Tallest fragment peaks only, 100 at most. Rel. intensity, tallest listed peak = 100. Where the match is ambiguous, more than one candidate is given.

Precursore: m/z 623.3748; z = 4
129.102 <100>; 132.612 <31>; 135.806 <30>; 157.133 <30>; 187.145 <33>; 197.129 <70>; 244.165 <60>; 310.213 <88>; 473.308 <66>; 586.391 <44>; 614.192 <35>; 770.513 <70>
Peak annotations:
ion	m/z
y2+ +PK	244.165
y4+ +TK	473.308
y5+ +L	586.391
y7+ +AI	770.513
b3+ +LPV	310.213
y1-H2O+	129.102
internal PV	197.129
Candidates:
#1 LPVIASLEKLDEEALVAILTKPK	0.60
#2 other	0.40
Precursor neutral mass: 2489.470 Da

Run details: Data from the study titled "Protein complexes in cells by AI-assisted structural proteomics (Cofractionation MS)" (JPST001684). The sample was taken from Bacillus subtilis subsp. subtilis str. 168. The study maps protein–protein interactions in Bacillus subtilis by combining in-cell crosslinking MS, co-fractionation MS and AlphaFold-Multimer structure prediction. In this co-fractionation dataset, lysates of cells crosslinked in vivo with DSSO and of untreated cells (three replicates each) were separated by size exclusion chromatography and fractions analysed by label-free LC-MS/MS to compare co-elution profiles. Proteolysis was carried out with trypsin. The measurements were made on Q Exactive.